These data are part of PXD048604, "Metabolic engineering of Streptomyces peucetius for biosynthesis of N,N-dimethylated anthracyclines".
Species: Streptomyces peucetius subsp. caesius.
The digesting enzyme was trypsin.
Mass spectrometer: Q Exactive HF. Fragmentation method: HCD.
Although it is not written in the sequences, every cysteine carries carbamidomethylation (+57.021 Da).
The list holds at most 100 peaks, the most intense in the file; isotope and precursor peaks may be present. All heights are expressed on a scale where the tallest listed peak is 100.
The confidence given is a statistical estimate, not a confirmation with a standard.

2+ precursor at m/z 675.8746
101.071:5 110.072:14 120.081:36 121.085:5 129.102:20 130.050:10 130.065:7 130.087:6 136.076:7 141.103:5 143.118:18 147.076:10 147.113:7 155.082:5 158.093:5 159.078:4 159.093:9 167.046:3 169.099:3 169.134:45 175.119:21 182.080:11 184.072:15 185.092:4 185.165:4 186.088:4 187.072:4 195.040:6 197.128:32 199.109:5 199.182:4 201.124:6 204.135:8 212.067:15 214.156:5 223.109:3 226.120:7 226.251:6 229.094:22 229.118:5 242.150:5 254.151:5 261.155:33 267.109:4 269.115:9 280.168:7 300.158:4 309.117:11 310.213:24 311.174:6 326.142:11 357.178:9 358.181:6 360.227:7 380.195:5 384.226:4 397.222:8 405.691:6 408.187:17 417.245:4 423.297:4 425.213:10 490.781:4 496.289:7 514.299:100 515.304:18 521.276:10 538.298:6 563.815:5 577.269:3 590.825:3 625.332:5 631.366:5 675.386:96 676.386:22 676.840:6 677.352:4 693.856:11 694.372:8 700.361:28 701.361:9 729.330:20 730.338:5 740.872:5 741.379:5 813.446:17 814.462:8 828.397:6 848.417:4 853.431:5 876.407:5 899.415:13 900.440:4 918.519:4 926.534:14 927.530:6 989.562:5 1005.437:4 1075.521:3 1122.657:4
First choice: no confident match
Measured neutral mass: 1349.735 Da